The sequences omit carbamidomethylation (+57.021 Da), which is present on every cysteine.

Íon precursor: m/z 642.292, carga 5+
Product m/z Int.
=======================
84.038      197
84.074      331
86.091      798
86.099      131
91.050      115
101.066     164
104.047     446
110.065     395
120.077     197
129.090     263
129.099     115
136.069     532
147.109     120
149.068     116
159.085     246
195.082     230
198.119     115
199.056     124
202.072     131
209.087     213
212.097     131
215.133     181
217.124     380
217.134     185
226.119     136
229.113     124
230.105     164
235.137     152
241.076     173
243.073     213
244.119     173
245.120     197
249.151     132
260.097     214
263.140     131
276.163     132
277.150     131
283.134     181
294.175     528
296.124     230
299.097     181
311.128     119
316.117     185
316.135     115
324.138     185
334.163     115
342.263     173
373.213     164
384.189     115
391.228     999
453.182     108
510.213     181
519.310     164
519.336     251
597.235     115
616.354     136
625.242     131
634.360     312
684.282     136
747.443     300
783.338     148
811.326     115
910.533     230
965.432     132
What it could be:
1. MQEASNGKDTMTGHWEIMGLY[+79.9663]IDKPFK	outside chance, 20%
2. MQEAS[+79.9663]NGKDTMTGHWEIMGLYIDKPFK	outside chance, 20%
3. MQEASNGKDT[+79.9663]MTGHWEIMGLYIDKPFK	outside chance, 15%
4. MQEASNGKDTMT[+79.9663]GHWEIMGLYIDKPFK	outside chance, 10%
Too few site-determining ions to place the modification firmly.
Precursor neutral mass: 3206.424 Da
Identified fragments under the best match:
immonium L/I: 86.099
y_2-NH3: 277.150
y_3: 391.228
y_4: 519.336
y_5-H2O: 616.354
y_5: 634.360
y_6: 747.443

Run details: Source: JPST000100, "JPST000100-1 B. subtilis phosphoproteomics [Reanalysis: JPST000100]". Material from Bacillus subtilis was analysed. Recorded for this sample: extract: phosphopeptide enrichment. The digest was prepared with trypsin. The data come from TripleTOF 5600.